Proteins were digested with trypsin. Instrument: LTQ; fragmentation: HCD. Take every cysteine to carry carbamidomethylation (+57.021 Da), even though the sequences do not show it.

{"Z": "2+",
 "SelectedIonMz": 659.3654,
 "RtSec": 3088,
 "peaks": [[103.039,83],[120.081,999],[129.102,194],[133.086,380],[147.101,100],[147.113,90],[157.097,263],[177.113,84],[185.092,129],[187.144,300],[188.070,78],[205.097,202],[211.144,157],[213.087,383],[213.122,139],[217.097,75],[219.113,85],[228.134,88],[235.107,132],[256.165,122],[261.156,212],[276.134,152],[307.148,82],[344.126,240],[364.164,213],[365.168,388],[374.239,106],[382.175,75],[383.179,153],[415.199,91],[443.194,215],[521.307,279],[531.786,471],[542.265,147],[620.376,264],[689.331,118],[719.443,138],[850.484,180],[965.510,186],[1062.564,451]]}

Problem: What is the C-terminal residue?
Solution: Residue: lysine (K).

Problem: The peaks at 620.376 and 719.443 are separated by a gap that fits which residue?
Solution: That is a gap of 99.067, so it matches valine (V) (residue mass 99.068).

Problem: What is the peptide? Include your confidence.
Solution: VGVPDMVVFLNK
Assignment confidence: firm

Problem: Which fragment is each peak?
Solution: 120.081 [imm F], 129.102 [a2], 147.113 [y1], 157.097 [b2], 185.092 [internal PD-CO], 213.087 [internal PD], 228.134 [internal LN], 256.165 [b3], 261.156 [y2], 344.126 [internal PDM], 374.239 [y3], 443.194 [internal VPDM], 521.307 [y4], 531.786 [y9++], 542.265 [internal PDMVV], 620.376 [y5], 689.331 [internal PDMVVF], 719.443 [y6], 850.484 [y7], 965.510 [y8], 1062.564 [y9]

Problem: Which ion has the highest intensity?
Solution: Assignment for m/z 120.081: imm F, i.e. the immonium ion of phenylalanine.

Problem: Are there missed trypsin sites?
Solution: No missed cleavages.

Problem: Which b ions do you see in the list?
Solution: b2 and b3.

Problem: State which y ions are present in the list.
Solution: y1, y2, y3, y4, y5, y6, y7, y8 and y9.